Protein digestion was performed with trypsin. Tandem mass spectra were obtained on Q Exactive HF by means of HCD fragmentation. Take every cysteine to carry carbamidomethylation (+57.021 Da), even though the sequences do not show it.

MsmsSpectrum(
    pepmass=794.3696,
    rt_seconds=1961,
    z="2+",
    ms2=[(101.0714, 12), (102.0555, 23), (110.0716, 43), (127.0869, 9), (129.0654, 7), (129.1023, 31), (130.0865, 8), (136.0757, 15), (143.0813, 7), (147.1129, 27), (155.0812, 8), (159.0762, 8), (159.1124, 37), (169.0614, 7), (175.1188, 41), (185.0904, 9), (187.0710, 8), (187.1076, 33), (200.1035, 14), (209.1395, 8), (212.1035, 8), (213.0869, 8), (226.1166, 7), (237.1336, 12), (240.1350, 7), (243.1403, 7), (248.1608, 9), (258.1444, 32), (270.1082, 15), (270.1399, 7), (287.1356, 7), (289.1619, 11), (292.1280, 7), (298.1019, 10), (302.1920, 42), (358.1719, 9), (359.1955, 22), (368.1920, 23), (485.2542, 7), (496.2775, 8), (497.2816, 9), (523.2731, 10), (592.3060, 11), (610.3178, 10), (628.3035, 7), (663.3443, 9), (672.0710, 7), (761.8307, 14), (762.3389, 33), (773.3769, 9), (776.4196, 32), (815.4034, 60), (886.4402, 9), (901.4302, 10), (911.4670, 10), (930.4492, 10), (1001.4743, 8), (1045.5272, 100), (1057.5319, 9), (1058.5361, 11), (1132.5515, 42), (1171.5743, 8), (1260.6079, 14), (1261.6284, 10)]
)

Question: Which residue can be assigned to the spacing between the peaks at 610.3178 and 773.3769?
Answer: Gap 163.0591: tyrosine (Y), residue mass 163.0633.

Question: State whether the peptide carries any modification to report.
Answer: No, there is none to report.

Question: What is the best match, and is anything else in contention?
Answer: EGETNGVQYNFTTK
Match confidence: secure, 99%

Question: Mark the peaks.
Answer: 101.07 is imm. Q | 102.06 is a1 | 129.10 is y1-H2O | 130.09 is y1-NH3 | 136.08 is imm. Y | 147.11 is y1 | 159.08 is a2 | 169.06 is b2-H2O | 187.07 is b2 | 248.16 is y2 | 298.10 is b3-H2O | 496.28 is y4 | 592.31 is y5-H2O | 610.32 is y5 | 628.30 is y11-NH3++ | 773.38 is y6 | 1057.53 is y9 | 1058.54 is y9 isotope | 1171.57 is y10

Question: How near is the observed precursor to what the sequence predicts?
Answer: Theoretical m/z = 794.3679, thus error = +2.1 ppm.

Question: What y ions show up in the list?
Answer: y1, y2, y4, y5, y6, y9 and y10.